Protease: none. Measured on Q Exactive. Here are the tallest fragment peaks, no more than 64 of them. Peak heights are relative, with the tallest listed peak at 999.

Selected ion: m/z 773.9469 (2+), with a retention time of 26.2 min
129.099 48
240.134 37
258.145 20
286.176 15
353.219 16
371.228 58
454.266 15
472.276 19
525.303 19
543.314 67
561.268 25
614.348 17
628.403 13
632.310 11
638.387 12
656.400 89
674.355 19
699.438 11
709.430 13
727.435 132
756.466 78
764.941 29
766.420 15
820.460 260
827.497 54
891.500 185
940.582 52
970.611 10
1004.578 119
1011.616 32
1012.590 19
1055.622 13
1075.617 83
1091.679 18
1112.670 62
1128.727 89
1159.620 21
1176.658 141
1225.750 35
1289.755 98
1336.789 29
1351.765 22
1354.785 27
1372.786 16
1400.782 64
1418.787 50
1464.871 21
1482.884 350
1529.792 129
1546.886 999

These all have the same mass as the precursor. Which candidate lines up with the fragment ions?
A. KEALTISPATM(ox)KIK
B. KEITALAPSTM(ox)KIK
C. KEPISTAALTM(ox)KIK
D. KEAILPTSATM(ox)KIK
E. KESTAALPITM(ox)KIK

B; KEITALAPSTM(ox)KIK. Matches among the b and y ions: 9 for A, 14 for B, 5 for C, 5 for D and 5 for E.

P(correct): 0.99
Fragment ions:
240.134	b2-H2O
258.145	b2
286.176	internal ITA
353.219	b3-H2O
371.228	b3
454.266	b4-H2O
472.276	b4
525.303	b5-H2O
543.314	b5
561.268	internal PSTM(ox)K
628.403	a6
638.387	b6-H2O
656.400	b6
674.355	internal PSTM(ox)KI
699.438	a7
709.430	b7-H2O
727.435	b7
756.466	y7-CH4SO
764.941	parent-H2O^2+
820.460	y7
827.497	y8-CH4SO
891.500	y8
940.582	y9-CH4SO
1004.578	y9
1011.616	y10-CH4SO
1075.617	y10
1112.670	y11-CH4SO
1176.658	y11
1225.750	y12-CH4SO
1289.755	y12
1336.789	b13-CH4SO
1354.785	y13-CH4SO
1372.786	a13
1400.782	b13
1418.787	y13
1546.886	parent